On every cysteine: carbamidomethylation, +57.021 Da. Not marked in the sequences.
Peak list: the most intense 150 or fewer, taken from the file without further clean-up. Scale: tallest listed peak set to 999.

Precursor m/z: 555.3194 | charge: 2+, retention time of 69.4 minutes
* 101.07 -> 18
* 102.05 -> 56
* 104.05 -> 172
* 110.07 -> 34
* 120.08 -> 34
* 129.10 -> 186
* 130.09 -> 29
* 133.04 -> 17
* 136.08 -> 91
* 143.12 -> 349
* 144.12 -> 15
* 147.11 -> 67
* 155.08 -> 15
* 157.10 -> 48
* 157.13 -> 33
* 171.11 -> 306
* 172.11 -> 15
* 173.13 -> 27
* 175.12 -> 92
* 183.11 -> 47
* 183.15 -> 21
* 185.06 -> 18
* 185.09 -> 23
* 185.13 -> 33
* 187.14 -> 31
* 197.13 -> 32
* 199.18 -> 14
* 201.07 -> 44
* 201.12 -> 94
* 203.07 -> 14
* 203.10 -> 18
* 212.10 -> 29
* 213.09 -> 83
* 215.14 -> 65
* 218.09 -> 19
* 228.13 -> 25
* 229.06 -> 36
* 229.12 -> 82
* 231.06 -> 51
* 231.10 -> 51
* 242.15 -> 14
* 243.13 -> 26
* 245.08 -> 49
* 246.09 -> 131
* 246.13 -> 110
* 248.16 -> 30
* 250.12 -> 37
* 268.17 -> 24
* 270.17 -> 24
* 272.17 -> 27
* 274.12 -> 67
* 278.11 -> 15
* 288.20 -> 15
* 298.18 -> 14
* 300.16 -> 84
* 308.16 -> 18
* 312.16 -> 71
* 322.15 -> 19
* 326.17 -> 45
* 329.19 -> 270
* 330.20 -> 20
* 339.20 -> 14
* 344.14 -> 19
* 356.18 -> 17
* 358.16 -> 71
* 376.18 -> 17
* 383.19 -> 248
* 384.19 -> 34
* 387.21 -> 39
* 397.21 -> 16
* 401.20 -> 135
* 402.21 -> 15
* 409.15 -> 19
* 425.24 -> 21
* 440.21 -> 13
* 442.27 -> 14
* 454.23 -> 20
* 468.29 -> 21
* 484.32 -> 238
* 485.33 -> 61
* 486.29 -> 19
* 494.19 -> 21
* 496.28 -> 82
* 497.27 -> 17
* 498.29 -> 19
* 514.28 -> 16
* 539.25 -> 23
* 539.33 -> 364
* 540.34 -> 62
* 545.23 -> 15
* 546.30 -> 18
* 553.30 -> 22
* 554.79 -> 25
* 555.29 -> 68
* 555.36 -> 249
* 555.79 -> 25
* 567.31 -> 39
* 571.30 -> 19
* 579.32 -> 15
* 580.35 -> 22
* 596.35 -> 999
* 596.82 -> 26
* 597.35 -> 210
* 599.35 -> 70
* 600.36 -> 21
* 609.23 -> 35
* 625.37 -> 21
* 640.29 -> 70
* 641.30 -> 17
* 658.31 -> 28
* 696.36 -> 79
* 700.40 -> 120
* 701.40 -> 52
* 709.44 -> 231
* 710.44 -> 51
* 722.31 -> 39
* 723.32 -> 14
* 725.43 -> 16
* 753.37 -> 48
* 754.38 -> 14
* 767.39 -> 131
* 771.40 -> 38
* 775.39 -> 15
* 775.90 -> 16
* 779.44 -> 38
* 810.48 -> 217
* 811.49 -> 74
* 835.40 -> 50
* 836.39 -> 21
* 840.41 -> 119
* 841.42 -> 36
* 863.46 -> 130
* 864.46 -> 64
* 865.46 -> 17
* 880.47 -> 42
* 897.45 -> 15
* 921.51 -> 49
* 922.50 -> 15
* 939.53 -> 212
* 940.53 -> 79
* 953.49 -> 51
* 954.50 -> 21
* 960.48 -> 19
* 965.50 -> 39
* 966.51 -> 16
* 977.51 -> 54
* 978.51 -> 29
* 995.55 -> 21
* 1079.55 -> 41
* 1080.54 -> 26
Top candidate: AVETIGPIPGR
Assignment confidence: 99%
Modifications: none
Elemental formula: C49H84N14O15
Measured neutral mass: 1108.624 Da
What each peak is: [(102.05, "immonium E"), (143.12, "a2"), (144.12, "a2 iso1"), (155.08, "internal GP"), (171.11, "b2"), (172.11, "b2 iso1"), (175.12, "y1"), (187.14, "internal TI-CO"), (197.13, "internal TI-H2O"), (201.12, "internal VE-CO"), (203.10, "internal ET-CO"), (213.09, "internal ET-H2O"), (215.14, "internal TI"), (229.12, "internal VE"), (231.10, "internal ET"), (268.17, "internal IGP"), (270.17, "y5^2+"), (300.16, "b3"), (329.19, "y3"), (330.20, "y3 iso1"), (383.19, "b4-H2O"), (384.19, "b4-H2O iso1"), (401.20, "b4"), (402.21, "b4 iso1"), (486.29, "a5"), (496.28, "b5-H2O"), (497.27, "b5-H2O iso1"), (514.28, "b5"), (539.33, "y5"), (553.30, "b6-H2O"), (571.30, "b6"), (579.32, "y6-NH3"), (596.35, "y6"), (597.35, "y6 iso1"), (709.44, "y7"), (710.44, "y7 iso1"), (810.48, "y8"), (811.49, "y8 iso1"), (921.51, "y9-H2O"), (922.50, "y9-NH3"), (939.53, "y9"), (940.53, "y9 iso1")]

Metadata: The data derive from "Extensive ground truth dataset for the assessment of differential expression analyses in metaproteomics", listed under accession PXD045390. Digestion was done with trypsin. Spectra were acquired by HCD fragmentation; the instrument was Orbitrap Exploris 480.